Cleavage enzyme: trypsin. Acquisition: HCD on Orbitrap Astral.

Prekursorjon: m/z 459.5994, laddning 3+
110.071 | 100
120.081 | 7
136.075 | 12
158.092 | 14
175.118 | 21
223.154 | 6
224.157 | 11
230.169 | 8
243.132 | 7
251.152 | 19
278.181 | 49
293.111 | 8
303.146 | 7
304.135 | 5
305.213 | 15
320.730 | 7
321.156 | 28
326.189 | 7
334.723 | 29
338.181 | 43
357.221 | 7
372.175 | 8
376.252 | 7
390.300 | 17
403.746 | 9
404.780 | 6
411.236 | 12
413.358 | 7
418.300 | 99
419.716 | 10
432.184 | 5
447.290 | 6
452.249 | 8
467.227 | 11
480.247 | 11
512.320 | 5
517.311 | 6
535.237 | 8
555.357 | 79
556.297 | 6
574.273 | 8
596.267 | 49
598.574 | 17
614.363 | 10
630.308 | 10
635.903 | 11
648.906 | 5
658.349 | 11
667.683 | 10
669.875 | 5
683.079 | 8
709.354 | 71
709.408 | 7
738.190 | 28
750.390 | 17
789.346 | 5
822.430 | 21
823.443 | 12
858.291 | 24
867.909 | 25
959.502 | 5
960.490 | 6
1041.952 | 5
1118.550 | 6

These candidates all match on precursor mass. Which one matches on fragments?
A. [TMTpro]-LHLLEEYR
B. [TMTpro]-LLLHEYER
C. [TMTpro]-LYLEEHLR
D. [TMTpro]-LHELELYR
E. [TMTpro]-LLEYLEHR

Option: A; peptide: [TMTpro]-LHLLEEYR. Matched b and y fragment ions: 12 for A, 6 for B, 4 for C, 8 for D and 4 for E.

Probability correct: 99%
Peak labels: 110.071: H immonium, 136.075: Y immonium, 158.092: y1-17, 175.118: y1, 223.154: internal HL-28, 243.132: internal LE, 251.152: internal HL, 278.181: b2^2+, 293.111: internal EY, 305.213: cleaved tag, 321.156: y2-17, 334.723: b3^2+, 338.181: y2, 372.175: internal LEE, 390.300: a1, 418.300: b1, 467.227: y3, 480.247: y7^2+, 535.237: internal LEEY, 555.357: b2, 596.267: y4, 709.354: y5, 822.430: y6, 959.502: y7